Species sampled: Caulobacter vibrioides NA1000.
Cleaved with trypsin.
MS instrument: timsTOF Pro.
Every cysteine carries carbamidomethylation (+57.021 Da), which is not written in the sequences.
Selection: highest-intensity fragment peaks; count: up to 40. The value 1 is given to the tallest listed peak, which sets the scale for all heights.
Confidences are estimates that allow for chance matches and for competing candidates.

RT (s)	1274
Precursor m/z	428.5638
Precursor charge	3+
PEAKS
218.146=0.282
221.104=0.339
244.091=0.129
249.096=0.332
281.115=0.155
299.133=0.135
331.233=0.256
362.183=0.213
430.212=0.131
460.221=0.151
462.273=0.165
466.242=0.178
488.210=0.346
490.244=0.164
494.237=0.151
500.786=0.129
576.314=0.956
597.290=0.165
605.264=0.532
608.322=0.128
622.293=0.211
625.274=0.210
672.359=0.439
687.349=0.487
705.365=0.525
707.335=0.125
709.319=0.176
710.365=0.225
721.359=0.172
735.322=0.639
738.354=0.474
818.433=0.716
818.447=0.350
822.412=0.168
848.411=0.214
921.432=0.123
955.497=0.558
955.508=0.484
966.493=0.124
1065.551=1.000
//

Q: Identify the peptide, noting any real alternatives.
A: TVQHLEGGMLAK, confident

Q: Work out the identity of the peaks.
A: 218.146 = y2+ | 244.091 = internal EGG | 331.233 = y3+ | 462.273 = y4+ | 466.242 = b4+ | 576.314 = y6+ | 687.349 = y7-H2O+ | 705.365 = y7+ | 818.447 = y8+ | 822.412 = b8+ | 955.508 = y9+ | 1065.551 = y10-H2O+

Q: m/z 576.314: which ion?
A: What appears at m/z 576.314 is y6+, namely the last 6 residues (GGMLAK), charge 1+.

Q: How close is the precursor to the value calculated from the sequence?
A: Theoretical m/z = 428.5641, thus error = -0.6 ppm.